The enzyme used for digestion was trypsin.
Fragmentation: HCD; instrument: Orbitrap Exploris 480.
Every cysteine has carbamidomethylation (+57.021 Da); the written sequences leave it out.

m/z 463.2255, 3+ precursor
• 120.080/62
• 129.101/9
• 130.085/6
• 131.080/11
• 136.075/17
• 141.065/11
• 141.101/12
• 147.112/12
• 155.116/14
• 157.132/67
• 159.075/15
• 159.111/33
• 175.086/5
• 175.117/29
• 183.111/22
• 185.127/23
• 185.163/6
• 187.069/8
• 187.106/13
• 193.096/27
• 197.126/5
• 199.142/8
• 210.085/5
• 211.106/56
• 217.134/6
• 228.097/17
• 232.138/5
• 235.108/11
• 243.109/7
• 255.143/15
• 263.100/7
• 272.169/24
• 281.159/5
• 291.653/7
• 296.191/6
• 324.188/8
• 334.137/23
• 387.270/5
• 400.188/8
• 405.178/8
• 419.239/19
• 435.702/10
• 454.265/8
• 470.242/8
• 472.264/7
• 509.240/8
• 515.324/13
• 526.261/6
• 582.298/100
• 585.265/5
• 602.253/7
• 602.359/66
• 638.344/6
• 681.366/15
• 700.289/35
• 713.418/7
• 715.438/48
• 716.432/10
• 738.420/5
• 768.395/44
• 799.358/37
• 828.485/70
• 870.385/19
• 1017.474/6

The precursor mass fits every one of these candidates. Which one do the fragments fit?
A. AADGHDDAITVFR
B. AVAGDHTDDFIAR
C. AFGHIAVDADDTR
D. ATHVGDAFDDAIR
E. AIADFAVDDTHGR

(E)
The counts of b and y ions that match are 1 for A, 1 for B, 1 for C, 3 for D and 11 for E.

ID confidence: high
Fragment assignments:
  120.080 F immonium
  157.132 a2
  175.117 y1
  185.127 b2
  232.138 y2
  334.137 int. ADF
  400.188 y7(2+)
  435.702 y8(2+)
  470.242 y4
  509.240 y9(2+)
  585.265 y5
  700.289 y6
  799.358 y7
  870.385 y8
  1017.474 y9